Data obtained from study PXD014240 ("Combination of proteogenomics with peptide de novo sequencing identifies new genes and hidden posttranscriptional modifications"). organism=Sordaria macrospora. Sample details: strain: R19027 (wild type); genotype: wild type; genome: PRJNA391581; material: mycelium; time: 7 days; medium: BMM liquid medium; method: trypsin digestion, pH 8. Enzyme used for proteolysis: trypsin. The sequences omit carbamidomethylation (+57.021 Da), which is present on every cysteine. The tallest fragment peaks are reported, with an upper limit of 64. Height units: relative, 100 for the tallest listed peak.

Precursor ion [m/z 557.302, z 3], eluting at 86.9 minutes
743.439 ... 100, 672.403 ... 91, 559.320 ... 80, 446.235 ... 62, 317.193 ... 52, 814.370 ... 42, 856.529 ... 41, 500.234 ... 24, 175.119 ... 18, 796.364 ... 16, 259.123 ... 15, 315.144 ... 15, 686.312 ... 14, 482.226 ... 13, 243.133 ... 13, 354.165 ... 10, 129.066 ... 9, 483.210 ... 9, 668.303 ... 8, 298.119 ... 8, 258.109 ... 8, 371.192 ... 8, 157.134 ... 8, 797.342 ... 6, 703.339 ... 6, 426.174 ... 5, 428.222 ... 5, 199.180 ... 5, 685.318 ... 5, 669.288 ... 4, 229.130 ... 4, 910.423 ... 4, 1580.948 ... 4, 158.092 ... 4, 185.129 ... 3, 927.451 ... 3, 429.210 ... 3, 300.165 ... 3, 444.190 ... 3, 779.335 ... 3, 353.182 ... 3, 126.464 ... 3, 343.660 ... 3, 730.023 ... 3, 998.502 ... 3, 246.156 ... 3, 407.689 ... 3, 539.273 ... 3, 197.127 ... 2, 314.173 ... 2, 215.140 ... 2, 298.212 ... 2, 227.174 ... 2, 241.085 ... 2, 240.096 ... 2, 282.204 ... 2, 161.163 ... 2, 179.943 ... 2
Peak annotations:
mz,ion
175.119,y1
246.156,y2
317.193,y3
446.235,y4
559.320,y5
672.403,y6
743.439,y7
856.529,y8
258.109,b2
371.192,b3
500.234,b4
686.312,b5
814.370,b6
927.451,b7
998.502,b8
158.092,y1-NH3
229.130,y2-NH3
300.165,y3-NH3
428.222,y4-H2O
429.210,y4-NH3
240.096,b2-H2O
241.085,b2-NH3
353.182,b3-H2O
354.165,b3-NH3
482.226,b4-H2O
483.210,b4-NH3
668.303,b5-H2O
669.288,b5-NH3
796.364,b6-H2O
797.342,b6-NH3
910.423,b7-NH3
157.134,internal IA-CO
185.129,internal IA
199.180,internal LL-CO
215.140,internal EL-CO
227.174,internal LL
243.133,internal EL
298.212,internal IAL
314.173,internal LEA
315.144,internal WQ
426.174,internal EWQ-H2O
444.190,internal EWQ
Candidate: QELEWQIALLEAAR
Conf.: confident, 99%
Modified residues: none
Chemical formula: C75H120N20O23
Calculated mass: 1668.8835 Da
Share of listed intensity explained: 91%
Bonds covered: 12 of 13
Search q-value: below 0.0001
From protein: NAD-dependent epimerase/dehydratase domain-containing protein (SMACR_06898, A0A8S8ZZ93)
Position in protein: 126-139
Protein's organism: Sordaria macrospora
Measured neutral mass: 1668.884 Da
Stretches of unproven order: Q1-E2